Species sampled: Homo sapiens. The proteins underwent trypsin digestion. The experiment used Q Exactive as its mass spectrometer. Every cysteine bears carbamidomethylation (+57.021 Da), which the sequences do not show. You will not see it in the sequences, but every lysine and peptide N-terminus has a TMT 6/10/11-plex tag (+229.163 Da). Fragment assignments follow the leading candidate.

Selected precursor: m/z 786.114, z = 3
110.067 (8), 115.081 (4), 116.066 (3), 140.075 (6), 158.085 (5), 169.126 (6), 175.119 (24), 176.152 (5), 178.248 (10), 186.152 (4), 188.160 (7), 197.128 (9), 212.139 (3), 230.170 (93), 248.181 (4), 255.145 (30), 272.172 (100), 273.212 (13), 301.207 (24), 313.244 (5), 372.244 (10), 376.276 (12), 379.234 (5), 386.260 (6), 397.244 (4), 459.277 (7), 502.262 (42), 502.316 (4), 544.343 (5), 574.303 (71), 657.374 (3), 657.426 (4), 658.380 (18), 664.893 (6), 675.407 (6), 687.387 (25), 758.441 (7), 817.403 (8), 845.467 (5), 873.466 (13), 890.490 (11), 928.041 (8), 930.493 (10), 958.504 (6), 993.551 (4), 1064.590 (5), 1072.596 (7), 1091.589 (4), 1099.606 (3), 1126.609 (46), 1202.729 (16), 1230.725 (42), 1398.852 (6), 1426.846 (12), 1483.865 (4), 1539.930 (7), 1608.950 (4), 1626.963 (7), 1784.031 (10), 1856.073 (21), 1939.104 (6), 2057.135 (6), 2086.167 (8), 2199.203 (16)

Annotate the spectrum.
175.119: y1 +R
272.172: y2 +P
502.262: y4 +TE
817.403: y7 +SID
930.493: y8 +L
1126.609: y10 +PV
1483.865: y11 +K
301.207: b1 +A
372.244: b2 +A
459.277: b3 +S
574.303: b4 +D
687.387: b5 +I
873.466: b6 +W
1230.725: b7 +K
1426.846: b9 +PV
1539.930: b10 +L
1626.963: b11 +S
928.041: b13++ +ID
255.145: y2-NH3
1608.950: b11-H2O
1939.104: b14-NH3
273.212: a1
845.467: a6
1202.729: a7
1398.852: a9
197.128: int. PV
397.244: int. PVLS
544.343: int. WK
657.426: int. IWK
230.170: tag ion

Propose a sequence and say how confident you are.
AASDIWKPVLSIDTEPR
Conf.: 0.99

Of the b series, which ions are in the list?
b1, b2, b3, b4, b5, b6, b7, b9, b10, b11 and b13.

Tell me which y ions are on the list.
y1, y2, y4, y7, y8, y10 and y11.

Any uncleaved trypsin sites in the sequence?
No, none.